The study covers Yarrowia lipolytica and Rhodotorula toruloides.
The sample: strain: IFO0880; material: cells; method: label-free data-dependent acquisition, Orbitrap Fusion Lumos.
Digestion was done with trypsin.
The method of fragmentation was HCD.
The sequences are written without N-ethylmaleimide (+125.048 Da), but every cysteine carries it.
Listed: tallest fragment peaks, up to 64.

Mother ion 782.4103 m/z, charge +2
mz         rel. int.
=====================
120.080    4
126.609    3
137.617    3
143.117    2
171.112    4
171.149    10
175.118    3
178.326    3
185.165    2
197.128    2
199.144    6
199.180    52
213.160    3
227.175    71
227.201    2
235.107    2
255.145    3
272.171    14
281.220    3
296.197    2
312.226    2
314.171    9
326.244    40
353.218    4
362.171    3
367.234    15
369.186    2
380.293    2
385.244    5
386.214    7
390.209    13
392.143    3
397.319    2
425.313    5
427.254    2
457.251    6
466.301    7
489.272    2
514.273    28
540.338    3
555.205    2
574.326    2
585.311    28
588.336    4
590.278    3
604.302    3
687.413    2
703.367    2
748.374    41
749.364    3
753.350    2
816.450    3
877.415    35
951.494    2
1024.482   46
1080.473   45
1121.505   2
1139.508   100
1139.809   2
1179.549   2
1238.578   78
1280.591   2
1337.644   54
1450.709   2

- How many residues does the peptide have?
  14 residues.

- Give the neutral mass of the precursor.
  The value is 1562.806 Da, the product of (m/z − 1.00728) and 2.

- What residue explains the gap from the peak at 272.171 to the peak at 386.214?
  The gap comes to 114.043. The residue that fits is asparagine (N), residue mass 114.043.

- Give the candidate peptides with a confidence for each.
  * LIVVDFEYAGANPR 99%

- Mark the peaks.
  175.118: y1
272.171: y2
386.214: y3
457.251: y4
514.273: y5
585.311: y6
748.374: y7
877.415: y8
1024.482: y9
1139.508: y10
1238.578: y11
1337.644: y12
227.175: b2
326.244: b3
425.313: b4
540.338: b5
687.413: b6
816.450: b7
255.145: y2-NH3
369.186: y3-NH3
1121.505: y10-H2O
199.180: a2
397.319: a4
171.149: internal VV-CO
185.165: internal IV-CO
199.144: internal VV
213.160: internal IV
235.107: internal YA
312.226: internal IVV
314.171: internal VVD
362.171: internal VDF
392.143: internal DFE
427.254: internal IVVD
555.205: internal DFEY
120.080: immonium F

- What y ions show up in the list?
  y1, y2, y3, y4, y5, y6, y7, y8, y9, y10, y11 and y12.